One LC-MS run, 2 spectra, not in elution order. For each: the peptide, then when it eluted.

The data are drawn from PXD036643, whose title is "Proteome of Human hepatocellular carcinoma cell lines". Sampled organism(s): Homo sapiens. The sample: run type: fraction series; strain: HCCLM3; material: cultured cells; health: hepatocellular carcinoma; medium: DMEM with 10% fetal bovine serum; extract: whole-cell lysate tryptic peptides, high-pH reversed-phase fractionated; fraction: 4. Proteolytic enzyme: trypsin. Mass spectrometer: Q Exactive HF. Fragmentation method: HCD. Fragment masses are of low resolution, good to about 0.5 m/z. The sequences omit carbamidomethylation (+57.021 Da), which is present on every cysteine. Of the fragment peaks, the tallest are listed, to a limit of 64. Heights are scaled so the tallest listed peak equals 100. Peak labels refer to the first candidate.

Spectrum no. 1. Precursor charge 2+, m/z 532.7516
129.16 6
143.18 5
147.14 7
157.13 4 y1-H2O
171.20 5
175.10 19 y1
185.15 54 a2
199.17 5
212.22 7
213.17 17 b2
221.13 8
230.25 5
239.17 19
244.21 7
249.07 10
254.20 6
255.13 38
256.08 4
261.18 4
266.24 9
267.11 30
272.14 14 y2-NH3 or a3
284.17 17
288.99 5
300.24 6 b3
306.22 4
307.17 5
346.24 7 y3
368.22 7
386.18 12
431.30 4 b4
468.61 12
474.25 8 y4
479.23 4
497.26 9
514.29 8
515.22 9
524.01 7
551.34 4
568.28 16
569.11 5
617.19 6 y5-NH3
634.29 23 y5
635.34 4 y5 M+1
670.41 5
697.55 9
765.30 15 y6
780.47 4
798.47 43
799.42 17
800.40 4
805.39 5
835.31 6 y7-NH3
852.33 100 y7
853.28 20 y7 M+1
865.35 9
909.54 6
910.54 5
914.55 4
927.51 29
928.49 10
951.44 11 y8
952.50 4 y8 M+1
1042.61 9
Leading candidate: LVSMCQGNR (99%)
Retention time: 21.4 min

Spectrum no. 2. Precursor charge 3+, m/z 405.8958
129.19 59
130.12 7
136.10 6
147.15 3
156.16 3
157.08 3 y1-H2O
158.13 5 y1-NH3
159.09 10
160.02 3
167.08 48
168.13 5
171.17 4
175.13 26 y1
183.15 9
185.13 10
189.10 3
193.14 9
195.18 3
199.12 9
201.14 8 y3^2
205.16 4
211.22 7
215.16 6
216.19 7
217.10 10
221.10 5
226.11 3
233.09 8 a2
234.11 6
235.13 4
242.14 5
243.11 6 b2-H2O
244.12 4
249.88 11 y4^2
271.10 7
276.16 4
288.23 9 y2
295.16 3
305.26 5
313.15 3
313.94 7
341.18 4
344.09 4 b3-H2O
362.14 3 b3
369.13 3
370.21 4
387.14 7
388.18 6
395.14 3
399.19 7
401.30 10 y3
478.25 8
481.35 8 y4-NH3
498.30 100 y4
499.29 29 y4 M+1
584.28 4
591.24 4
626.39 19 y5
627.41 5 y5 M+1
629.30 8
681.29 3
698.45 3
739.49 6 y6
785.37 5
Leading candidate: EMTDIKPILR (99%)
Retention time: 40.4 min